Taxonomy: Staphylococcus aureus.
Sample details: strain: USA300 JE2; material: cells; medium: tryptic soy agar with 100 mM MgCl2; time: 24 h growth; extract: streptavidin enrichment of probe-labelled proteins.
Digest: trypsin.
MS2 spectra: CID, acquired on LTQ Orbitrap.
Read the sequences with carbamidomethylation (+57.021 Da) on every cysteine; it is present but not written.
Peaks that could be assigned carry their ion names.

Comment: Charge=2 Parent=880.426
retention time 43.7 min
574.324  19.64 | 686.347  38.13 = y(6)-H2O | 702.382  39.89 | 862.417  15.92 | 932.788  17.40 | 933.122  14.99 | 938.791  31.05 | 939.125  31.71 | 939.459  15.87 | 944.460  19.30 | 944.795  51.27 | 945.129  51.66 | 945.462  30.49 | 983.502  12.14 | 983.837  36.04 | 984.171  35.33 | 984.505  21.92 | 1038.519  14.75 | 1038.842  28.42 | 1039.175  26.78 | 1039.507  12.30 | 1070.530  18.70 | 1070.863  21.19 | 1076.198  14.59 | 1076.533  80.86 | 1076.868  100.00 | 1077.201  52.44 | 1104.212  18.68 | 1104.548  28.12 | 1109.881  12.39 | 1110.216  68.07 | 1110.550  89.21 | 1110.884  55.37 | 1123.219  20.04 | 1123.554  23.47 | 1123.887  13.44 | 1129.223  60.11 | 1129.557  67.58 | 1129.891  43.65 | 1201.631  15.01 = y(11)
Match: MGPASDPMAVVDPLTMK
Confidence: 60%
Neutral mass: 1758.837 Da